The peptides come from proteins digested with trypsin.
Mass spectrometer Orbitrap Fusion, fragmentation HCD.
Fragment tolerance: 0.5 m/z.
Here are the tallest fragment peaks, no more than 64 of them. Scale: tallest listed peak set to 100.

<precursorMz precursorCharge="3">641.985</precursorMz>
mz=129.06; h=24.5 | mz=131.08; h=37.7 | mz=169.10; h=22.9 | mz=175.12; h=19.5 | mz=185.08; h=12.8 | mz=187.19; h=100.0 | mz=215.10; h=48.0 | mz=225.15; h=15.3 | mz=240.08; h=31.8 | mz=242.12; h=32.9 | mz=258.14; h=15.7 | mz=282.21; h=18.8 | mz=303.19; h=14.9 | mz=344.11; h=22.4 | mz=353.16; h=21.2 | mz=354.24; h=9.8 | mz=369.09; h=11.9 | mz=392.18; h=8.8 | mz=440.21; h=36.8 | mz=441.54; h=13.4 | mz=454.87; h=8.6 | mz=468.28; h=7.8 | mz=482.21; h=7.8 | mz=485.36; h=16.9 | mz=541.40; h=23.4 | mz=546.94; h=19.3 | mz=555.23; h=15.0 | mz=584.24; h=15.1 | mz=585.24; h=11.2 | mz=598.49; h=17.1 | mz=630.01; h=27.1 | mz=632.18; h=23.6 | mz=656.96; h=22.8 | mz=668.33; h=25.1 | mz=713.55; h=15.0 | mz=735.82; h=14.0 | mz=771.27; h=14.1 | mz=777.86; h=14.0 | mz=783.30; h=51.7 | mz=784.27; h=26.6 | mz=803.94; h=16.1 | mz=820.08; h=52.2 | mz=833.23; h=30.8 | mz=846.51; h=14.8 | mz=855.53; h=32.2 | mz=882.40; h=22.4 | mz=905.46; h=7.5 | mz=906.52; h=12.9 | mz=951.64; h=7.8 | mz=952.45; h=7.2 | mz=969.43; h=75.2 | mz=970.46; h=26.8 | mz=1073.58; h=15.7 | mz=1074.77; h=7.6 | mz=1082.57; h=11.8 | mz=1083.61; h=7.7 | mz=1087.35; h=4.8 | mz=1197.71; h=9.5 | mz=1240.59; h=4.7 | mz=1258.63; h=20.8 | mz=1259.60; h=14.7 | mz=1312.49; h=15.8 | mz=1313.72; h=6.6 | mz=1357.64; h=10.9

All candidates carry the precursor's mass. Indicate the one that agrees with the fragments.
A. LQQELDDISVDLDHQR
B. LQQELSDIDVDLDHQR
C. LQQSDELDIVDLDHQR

Selected: A, LQQELDDISVDLDHQR.

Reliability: 0.99
Identified fragments: y1 175.12, y2 303.19, y3 440.21, y4 555.23, y5 668.33, y6 783.30, y6^2 392.18, y7 882.40, y8 969.43, y8^2 485.36, y9 1082.57, y11 1312.49, y11^2 656.96, y12^2 713.55, y13^2 777.86, b2 242.12, b2-NH3 225.15, b3-NH3 353.16, b4-NH3 482.21, y6 13C 784.27, y8 13C 970.46, y9 13C 1083.61